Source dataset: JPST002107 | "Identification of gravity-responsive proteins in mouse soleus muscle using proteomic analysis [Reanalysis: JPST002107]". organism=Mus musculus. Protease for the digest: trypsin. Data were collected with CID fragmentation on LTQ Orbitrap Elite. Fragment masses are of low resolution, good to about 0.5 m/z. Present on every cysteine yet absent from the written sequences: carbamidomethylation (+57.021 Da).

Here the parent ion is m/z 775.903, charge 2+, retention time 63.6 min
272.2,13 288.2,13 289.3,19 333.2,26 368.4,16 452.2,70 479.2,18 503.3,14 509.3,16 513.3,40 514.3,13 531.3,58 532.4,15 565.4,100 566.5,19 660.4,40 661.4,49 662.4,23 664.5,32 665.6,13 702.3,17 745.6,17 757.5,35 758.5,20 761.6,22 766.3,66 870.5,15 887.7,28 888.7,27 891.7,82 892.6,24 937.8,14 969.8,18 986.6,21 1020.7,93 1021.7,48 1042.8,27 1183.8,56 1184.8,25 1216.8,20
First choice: [Gln->pyro-Glu]-QQKYEINVLYNR
Estimated probability: 99%
Bonds covered: 7 of 11 | Protein match: Troponin T, slow skeletal muscle (Tnnt1, O88346) | Location: 230-241 | Species: Mus musculus | Order not shown by the fragments: Q1-K3, I6-N7, N11-R12
Peaks accounted for: 289.3 is y2+, 452.2 is y3+, 565.4 is y4+, 664.5 is y5+, 891.7 is y7+, 1020.7 is y8+, 1183.8 is y9+, 368.4 is b3+, 531.3 is b4+, 660.4 is b5+, 887.7 is b7+, 986.6 is b8+, 272.2 is y2-NH3+, 761.6 is y6-NH3+, 513.3 is b4-H2O+, 870.5 is b7-NH3+, 532.4 is b4+ iso1, 566.5 is y4+ iso1, 665.6 is y5+ iso1, 892.6 is y7+ iso1, 1021.7 is y8+ iso1, 1184.8 is y9+ iso1